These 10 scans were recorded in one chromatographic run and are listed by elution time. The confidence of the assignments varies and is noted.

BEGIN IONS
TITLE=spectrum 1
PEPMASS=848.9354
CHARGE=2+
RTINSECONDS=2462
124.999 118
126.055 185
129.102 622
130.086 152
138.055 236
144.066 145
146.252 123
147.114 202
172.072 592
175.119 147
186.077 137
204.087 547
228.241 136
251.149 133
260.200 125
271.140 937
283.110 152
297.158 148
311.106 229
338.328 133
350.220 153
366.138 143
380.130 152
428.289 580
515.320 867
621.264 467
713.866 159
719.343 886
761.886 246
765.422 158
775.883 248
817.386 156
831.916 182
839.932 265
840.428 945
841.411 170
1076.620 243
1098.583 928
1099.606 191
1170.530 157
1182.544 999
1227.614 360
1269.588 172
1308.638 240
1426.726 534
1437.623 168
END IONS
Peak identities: 147.114 = y1 +K, 260.200 = y2 +I, 428.289 = y4 +PA, 515.320 = y5 +S, 1076.620 = y10, 1426.726 = y13 +AQE(+21.98), 713.866 = y13++, 172.072 = b2 +NG, 271.140 = b3 +V, 621.264 = b6 +AQE(+21.98), 817.386 = b8 +PV, 1182.544 = b11 +HLD, 1269.588 = b12 +S, 719.343 = b14++ +PA, 775.883 = b15++ +I, 129.102 = y1-H2O, 130.086 = y1-NH3, 839.932 = prec-H2O++, 840.428 = prec-NH3++, 251.149 = internal-HL, 350.220 = internal-VHL
Likeliest peptide: NGVAQEPVHLDSPAIK with a sodium ion in place of a proton (+21.982 Da); the site is not settled [very likely]

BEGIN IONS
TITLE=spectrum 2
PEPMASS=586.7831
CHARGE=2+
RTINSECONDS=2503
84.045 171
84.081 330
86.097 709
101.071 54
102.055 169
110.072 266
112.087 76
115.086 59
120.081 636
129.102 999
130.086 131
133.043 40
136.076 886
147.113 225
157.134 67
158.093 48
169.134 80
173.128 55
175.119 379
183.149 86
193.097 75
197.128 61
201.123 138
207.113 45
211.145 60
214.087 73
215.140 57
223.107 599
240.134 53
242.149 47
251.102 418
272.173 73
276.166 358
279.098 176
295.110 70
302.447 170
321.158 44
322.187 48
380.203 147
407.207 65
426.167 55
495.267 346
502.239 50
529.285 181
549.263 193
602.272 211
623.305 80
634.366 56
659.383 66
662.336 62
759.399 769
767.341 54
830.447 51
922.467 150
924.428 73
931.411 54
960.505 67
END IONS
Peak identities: 175.119 = y1 +R, 276.166 = y2 +T, 549.263 = y5 +TGD, 759.399 = y7 +PL, 380.203 = y7++, 922.467 = y8 +Y, 251.102 = b2 +SY, 158.093 = y1-NH3, 223.107 = a2, 183.149 = internal-PL-CO, 197.128 = internal-LT-H2O, 211.145 = internal-PL, 215.140 = internal-LT, 86.097 = immonium L/I, 112.087 = immonium R-NH3, 136.076 = immonium Y
Likeliest peptide: SYYPLTGDTR [near certain]

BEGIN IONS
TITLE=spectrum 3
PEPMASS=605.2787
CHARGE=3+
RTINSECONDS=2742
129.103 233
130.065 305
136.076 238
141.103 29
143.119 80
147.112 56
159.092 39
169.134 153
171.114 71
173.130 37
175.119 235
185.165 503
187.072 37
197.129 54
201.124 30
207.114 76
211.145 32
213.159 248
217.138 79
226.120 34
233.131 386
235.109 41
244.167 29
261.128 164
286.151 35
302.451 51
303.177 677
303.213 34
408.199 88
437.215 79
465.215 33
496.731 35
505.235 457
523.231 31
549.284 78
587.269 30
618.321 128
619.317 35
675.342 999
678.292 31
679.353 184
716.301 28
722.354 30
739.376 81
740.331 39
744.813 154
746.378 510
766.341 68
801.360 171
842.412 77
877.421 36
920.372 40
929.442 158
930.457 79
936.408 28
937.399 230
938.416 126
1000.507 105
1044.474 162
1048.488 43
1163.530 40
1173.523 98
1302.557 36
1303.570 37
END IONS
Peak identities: 175.119 = y1 +R, 303.177 = y2 +Q, 505.235 = y4 +SD, 618.321 = y5 +I, 675.342 = y6 +G, 746.378 = y7 +A, 877.421 = y8 +M, 1048.488 = y10 +GN, 1163.530 = y11 +N(+0.98), 261.128 = b2 +M(+15.99)L, 408.199 = b3 +F, 523.231 = b4 +D, 766.341 = b6 +KN(+0.98), 937.399 = b8 +GN, 286.151 = y2-NH3, 197.129 = b2-CH4SO, 920.372 = b8-NH3, 233.131 = a2, 143.119 = internal-GI-CO, 171.114 = internal-GI, 173.130 = internal-IS-CO, 201.124 = internal-IS
Likeliest peptide: M(+15.99)LFDKN(+0.98)GNMAGISDQR [near certain]

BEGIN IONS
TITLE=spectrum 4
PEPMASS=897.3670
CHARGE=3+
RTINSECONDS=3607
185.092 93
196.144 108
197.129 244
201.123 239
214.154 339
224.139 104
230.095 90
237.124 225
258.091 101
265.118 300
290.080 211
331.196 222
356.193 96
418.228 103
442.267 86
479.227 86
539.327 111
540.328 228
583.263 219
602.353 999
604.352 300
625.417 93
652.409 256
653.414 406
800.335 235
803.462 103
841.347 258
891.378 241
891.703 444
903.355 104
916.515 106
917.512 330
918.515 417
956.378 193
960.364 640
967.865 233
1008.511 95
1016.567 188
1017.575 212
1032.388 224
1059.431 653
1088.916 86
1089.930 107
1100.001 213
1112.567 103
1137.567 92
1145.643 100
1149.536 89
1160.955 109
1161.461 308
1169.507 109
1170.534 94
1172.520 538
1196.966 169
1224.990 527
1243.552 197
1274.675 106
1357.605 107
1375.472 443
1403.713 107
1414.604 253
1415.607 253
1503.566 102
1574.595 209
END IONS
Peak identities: no ion series assigned
Likeliest peptide: unknown

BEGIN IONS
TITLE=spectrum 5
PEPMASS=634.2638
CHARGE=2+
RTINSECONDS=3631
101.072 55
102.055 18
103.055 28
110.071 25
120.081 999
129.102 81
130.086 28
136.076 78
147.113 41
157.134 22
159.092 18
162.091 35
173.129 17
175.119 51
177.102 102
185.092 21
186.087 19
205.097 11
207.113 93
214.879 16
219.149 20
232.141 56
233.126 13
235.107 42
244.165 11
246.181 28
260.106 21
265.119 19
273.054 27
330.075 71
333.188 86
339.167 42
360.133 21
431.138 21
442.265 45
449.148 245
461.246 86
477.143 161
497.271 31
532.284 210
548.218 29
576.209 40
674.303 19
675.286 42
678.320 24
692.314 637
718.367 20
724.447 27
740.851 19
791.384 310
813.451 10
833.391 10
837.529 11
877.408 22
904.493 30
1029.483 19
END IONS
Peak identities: 175.119 = y1 +R, 232.141 = y2 +G, 333.188 = y3 +T, 461.246 = y4 +Q, 532.284 = y5 +A, 692.314 = y6 +C(+57.02), 791.384 = y7 +V, 273.054 = b2 +C(+39.99)E, 330.075 = b3 +G, 477.143 = b4 +F, 576.209 = b5 +V, 674.303 = y6-H2O, 675.286 = y6-NH3, 449.148 = a4, 548.218 = a5, 177.102 = internal-GF-CO, 205.097 = internal-GF, 260.106 = internal-VC(+57.02), 360.133 = internal-C(+57.02)AQ, 101.072 = immonium Q, 102.055 = immonium E, 120.081 = immonium F
Likeliest peptide: C(+39.99)EGFVC(+57.02)AQTGR [likely]

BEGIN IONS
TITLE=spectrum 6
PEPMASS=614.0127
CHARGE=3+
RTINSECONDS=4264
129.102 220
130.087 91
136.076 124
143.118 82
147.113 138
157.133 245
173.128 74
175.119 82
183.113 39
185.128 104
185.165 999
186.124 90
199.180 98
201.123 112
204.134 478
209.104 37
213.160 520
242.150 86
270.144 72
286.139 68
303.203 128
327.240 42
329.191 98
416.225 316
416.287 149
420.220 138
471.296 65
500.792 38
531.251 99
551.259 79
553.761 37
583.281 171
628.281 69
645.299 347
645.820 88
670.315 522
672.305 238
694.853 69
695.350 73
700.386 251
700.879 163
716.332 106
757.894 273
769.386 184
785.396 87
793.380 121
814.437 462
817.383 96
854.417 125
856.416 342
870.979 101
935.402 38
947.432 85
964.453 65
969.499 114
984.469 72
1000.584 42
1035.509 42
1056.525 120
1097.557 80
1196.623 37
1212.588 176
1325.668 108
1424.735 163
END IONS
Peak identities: 147.113 = y1 +K, 870.979 = y15++, 201.123 = b2 +VT, 129.102 = y1-H2O, 130.087 = y1-NH3, 183.113 = b2-H2O, 173.128 = a2
Likeliest peptide: VTLGQMHGLLTERRTK [long shot]; alternatively AGLSHM(+15.99)LIQRVHYAVK with an M+1 precursor [long shot]
More than one sequence is compatible with the scan.

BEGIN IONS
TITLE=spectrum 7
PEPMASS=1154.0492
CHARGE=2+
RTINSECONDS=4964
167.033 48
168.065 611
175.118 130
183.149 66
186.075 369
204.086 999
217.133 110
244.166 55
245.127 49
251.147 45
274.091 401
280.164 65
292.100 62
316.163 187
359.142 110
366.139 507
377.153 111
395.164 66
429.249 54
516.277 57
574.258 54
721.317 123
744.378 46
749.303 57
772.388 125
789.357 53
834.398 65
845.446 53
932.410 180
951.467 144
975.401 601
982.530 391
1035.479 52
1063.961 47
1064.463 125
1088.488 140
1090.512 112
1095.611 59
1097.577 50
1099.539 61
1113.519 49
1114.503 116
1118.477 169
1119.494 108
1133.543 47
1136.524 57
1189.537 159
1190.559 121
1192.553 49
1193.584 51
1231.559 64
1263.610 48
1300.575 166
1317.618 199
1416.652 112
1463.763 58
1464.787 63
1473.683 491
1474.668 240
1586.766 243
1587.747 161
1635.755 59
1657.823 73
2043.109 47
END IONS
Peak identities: 244.166 = y2 +PK, 749.303 = y6, 975.401 = y8 +PQ(+0.98), 1088.488 = y9 +L, 1189.537 = y10 +T, 1317.618 = y11 +Q, 1416.652 = y12 +V, 1473.683 = y13 +G, 1586.766 = y14 +L, 1657.823 = y15 +A, 951.467 = y17++ +PF, 721.317 = b6, 834.398 = b7 +L, 1300.575 = y11-NH3, 316.163 = internal-PFA, 429.249 = internal-PFAL
Likeliest peptide: EEFPFALGVQTLPQ(+0.98)TC(+57.02)DEPK [near certain]

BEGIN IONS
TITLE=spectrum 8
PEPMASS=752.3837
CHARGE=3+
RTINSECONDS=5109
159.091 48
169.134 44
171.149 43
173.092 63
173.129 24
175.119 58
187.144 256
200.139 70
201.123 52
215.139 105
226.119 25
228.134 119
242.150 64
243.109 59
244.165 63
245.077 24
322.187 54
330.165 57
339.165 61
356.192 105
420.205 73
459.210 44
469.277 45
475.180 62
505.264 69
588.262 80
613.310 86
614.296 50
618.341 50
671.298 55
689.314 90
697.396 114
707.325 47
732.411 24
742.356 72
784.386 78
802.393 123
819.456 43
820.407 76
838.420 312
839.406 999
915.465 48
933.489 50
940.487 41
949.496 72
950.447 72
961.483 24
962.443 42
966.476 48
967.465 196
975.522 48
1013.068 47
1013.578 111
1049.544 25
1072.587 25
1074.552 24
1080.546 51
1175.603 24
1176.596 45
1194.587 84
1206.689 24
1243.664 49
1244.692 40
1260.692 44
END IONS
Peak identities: 175.119 = y1 +R, 322.187 = y2 +F, 613.310 = y4 +YQ, 742.356 = y5 +Q(+0.98), 839.406 = y6 +P, 420.205 = y6++, 967.465 = y7 +Q, 1080.546 = y8 +L, 1194.587 = y9 +N, 215.139 = b2 +TL, 330.165 = b3 +D, 459.210 = b4 +E, 707.325 = b6 +FT, 820.407 = b7 +I, 933.489 = b8 +I, 1175.603 = b10 +QN, 950.447 = y7-NH3, 588.262 = b5-H2O, 689.314 = b6-H2O, 802.393 = b7-H2O, 187.144 = a2, 200.139 = internal-NL-CO, 226.119 = internal-QP, 228.134 = internal-NL, 242.150 = internal-IQ, 243.109 = internal-QN, 245.077 = internal-DE, 356.192 = internal-IQN, 469.277 = internal-IIQN
Likeliest peptide: TLDEFTIIQNLQPQ(+0.98)YQFR [toss-up]; alternatively TLDEFTIIQNLQPQYQ(+0.98)FR [toss-up]
The site of the modification is ambiguous.

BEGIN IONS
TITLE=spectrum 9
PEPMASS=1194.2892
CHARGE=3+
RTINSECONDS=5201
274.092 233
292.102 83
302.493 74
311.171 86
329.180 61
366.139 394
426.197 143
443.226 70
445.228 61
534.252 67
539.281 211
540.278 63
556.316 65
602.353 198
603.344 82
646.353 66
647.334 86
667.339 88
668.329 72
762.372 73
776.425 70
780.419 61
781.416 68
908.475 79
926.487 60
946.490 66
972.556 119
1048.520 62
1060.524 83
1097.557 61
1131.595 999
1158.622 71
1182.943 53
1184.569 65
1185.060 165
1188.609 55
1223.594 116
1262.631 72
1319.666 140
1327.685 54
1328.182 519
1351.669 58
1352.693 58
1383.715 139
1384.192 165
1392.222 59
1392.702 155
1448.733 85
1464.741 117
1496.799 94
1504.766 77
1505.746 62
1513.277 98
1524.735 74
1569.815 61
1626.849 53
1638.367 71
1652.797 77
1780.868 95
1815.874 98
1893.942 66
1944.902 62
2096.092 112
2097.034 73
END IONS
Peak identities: 534.252 = y5, 647.334 = y6 +L, 762.372 = y7 +D, 946.490 = y9 +AL, 1060.524 = y10 +N, 1223.594 = y11 +Y, 1351.669 = y12 +K, 1464.741 = y13 +L, 1780.868 = y16 +NSD, 1893.942 = y17 +L, 2096.092 = y19 +TT, 1048.520 = y19++, 1328.182 = y24++, 1392.222 = y25++ +Q, 1448.733 = y26++ +L, 1513.277 = y27++ +Q(+0.98), 1569.815 = y28++ +L, 1626.849 = y29++ +N, 329.180 = b3 +QTV, 443.226 = b4 +N, 556.316 = b5 +L, 926.487 = b8 +Q(+0.98)LQ, 1319.666 = y24-NH3++, 1383.715 = y25-NH3++, 1504.766 = y27-NH3++, 311.171 = b3-H2O, 426.197 = b4-NH3, 539.281 = b5-NH3, 667.339 = b6-H2O, 668.329 = b6-NH3, 780.419 = b7-H2O, 781.416 = b7-NH3, 908.475 = b8-H2O, 1188.609 = prec-NH3+++
Likeliest peptide: QTVNLQ(+0.98)LQPYSLVTTLNSDLKYNALDLTNN(+0.98)GK [likely]; alternatively QTVNLQ(+0.98)LQPYSLVTTLNSDLKYNALDLTN(+0.98)NGK [long shot]
The site of the modification is ambiguous.

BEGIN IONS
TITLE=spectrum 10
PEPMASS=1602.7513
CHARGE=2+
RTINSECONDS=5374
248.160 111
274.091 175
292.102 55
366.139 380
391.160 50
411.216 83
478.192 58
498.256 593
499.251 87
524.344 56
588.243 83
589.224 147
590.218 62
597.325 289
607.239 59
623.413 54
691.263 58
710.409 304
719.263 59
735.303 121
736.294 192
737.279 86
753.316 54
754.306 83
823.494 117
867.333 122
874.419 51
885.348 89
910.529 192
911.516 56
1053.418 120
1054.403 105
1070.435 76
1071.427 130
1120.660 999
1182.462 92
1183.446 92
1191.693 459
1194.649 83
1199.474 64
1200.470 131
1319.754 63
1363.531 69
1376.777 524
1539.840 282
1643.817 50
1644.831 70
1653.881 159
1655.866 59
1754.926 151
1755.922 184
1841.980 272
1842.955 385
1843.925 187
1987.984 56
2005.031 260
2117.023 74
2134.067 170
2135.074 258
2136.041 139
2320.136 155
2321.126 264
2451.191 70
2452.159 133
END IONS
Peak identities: 248.160 = y2 +TK, 498.256 = y4 +SY, 597.325 = y5 +V, 710.409 = y6 +L, 823.494 = y7 +L, 910.529 = y8 +S, 1120.660 = y10 +PL, 1191.693 = y11 +A, 1319.754 = y12 +Q, 1376.777 = y13 +G, 1539.840 = y14 +Y, 1653.881 = y15 +N, 1754.926 = y16 +T, 1841.980 = y17 +S, 2005.031 = y18 +Y, 2134.067 = y19 +E, 2320.136 = y20 +W, 2451.191 = y21 +M, 478.192 = b4, 607.239 = b5 +Q(+0.98), 754.306 = b6 +F, 885.348 = b7 +M, 1071.427 = b8 +W, 1200.470 = b9 +E, 1363.531 = b10 +Y, 1987.984 = y18-NH3, 2117.023 = y19-NH3, 589.224 = b5-H2O, 590.218 = b5-NH3, 736.294 = b6-H2O, 737.279 = b6-NH3, 867.333 = b7-H2O, 1053.418 = b8-H2O, 1054.403 = b8-NH3, 1182.462 = b9-H2O, 1183.446 = b9-NH3, 391.160 = internal-NQ(+0.98)F, 524.344 = internal-PLSLL, 623.413 = internal-PLSLLV, 1755.922 = y16 isotope, 2135.074 = y19 isotope, 2321.126 = y20 isotope
Likeliest peptide: EYANQ(+0.98)FMWEYSTNYGQAPLSLLVSYTK [very likely]; alternatively EYAN(+0.98)QFMWEYSTNYGQAPLSLLVSYTK [long shot]
The site of the modification is ambiguous.

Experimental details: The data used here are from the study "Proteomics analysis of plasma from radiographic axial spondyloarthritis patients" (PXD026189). organism=Homo sapiens. Recorded for this sample: material: depleted plasma; treatment: adalimumab; clinical group: axial spondyloarthritis, responder. Protease for the digest: trypsin. Instrument | Q Exactive HF.